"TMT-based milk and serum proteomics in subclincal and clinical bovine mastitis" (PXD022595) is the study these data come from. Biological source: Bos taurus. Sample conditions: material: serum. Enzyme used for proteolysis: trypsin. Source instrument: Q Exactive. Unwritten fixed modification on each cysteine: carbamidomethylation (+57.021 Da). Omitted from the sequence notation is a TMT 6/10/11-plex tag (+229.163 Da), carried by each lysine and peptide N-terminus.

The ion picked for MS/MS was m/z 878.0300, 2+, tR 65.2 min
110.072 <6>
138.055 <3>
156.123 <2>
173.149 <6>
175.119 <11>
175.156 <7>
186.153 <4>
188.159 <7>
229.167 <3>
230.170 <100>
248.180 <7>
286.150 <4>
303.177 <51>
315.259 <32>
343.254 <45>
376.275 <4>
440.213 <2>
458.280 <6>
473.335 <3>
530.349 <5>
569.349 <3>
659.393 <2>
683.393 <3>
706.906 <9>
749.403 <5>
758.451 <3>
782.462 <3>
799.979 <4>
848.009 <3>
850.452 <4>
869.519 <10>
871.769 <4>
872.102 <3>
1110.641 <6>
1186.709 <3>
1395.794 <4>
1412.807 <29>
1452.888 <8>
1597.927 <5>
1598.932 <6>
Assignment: LPENVVVKDQR
Assignment confidence: 0.99
PTMs: only the fixed ones
Elemental formula: C72[13C]8H137N19[15N]2O22
Precursor error: -0.1 ppm
Observed mass: 1754.045 Da
Order taken from the database: P2-E3, V6-D9
Peak annotations: [(230.170, "intact tag"), (303.177, "y2"), (343.254, "b1"), (315.259, "a1"), (1412.807, "y10"), (175.119, "y1"), (869.519, "p-NH3++"), (706.906, "y10++"), (1452.888, "b9"), (286.150, "y2-NH3"), (1186.709, "y8"), (782.462, "b5"), (569.349, "b3"), (683.393, "b4"), (440.213, "internal-PENV")]